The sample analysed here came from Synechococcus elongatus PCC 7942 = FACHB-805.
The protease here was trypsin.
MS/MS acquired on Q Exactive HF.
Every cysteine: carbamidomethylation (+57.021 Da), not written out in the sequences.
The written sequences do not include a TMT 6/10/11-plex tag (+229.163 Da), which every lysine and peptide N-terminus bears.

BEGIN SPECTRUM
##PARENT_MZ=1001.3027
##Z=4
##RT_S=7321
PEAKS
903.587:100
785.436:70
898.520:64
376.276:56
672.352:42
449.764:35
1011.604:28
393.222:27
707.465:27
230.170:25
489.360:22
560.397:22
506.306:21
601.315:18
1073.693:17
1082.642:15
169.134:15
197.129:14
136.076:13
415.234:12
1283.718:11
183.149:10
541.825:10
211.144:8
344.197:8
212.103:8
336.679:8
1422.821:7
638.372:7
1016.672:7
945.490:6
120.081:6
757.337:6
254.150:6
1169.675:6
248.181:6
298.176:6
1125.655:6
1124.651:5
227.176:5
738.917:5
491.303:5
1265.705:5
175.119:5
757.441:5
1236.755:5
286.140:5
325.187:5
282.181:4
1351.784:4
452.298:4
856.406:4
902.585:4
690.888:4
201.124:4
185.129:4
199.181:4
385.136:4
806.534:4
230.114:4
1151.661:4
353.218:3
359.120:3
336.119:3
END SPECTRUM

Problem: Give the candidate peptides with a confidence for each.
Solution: AGGADAILIASNPLSTQDDVAASLVADYGIPVFAIK
Chance of being right: 0.99

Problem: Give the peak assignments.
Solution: 120.081 -> imm(F); 136.076 -> imm(Y); 169.134 -> internal-PV-CO; 183.149 -> internal-PL-CO; 185.129 -> internal-AI; 197.129 -> internal-PV; 199.181 -> internal-IL-CO; 201.124 -> internal-LS; 211.144 -> internal-PL; 212.103 -> internal-NP; 227.176 -> internal-IL; 230.114 -> internal-TQ; 230.170 -> whole tag; 286.140 -> internal-DVA; 298.176 -> internal-PLS; 325.187 -> internal-NPL; 336.119 -> internal-DYG; 344.197 -> internal-PVF; 359.120 -> internal-QDD; 376.276 -> y1; 415.234 -> internal-PVFA; 452.298 -> y6²⁺; 489.360 -> y2; 560.397 -> y3; 601.315 -> b5; 672.352 -> b6; 707.465 -> y4; 757.441 -> a7; 785.436 -> b7; 806.534 -> y5; 898.520 -> b8; 903.587 -> y6; 1011.604 -> b9; 1016.672 -> y7; 1073.693 -> y8; 1082.642 -> b10; 1151.661 -> b11-H2O; 1169.675 -> b11; 1236.755 -> y9; 1265.705 -> b12-H2O; 1283.718 -> b12; 1351.784 -> y10; 1422.821 -> y11

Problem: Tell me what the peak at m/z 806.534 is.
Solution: What appears at m/z 806.534 is y5, namely the last 5 residues (VFAIK), charge 1+.

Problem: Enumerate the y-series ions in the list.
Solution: y1, y2, y3, y4, y5, y6, y7, y8, y9, y10 and y11.